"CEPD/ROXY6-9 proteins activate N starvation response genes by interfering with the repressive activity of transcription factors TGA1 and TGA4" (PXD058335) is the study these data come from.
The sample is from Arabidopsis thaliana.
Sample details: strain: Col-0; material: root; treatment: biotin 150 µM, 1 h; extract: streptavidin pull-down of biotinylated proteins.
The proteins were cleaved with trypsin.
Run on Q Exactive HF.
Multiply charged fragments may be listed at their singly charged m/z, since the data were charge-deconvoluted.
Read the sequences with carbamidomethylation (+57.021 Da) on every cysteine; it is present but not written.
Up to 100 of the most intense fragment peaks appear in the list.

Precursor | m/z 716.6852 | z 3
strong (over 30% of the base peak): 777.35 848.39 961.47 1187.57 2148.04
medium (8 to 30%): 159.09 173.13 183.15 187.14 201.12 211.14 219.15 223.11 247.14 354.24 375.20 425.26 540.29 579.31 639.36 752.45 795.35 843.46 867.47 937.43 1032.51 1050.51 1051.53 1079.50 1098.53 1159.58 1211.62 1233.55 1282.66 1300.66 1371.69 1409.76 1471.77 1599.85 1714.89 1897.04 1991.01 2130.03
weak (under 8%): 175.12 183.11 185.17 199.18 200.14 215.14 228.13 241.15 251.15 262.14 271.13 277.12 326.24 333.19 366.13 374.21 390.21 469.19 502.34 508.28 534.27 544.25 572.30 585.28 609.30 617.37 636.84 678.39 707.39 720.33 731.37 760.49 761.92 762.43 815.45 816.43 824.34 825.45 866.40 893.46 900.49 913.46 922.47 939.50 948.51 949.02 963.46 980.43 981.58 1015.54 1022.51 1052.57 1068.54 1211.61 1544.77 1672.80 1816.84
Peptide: (+27.99)-EFEDKFLLHLAGGEGSGWK, probability 0.80 / something unlisted, probability 0.20
Measured neutral mass: 2147.034 Da
Peak annotations:
| m/z | ion |
|---|---|
| 159.09 | immonium W |
| 277.12 | a2 |
| 333.19 | y2 |
| 390.21 | y3 |
| 502.34 | int(KFLL) |
| 534.27 | y5 |
| 585.28 | b9-H2O 2+ |
| 720.33 | y7 |
| 777.35 | y8 |
| 824.34 | b6 |
| 848.39 | y9 |
| 913.46 | y17-H2O 2+ |
| 922.47 | y17 2+ |
| 937.43 | b7 |
| 961.47 | y10 |
| 1032.51 | b8-H2O |
| 1050.51 | b8 |
| 1098.53 | y11 |
| 1159.58 | a9 |
| 1187.57 | b9 |
| 1211.62 | y12 |
| 1300.66 | b10 |
| 1371.69 | b11 |
| 1471.77 | y14 |
| 1599.85 | y15 |
| 1714.89 | y16 |
| 1991.01 | y18 |
| 2148.04 | precursor |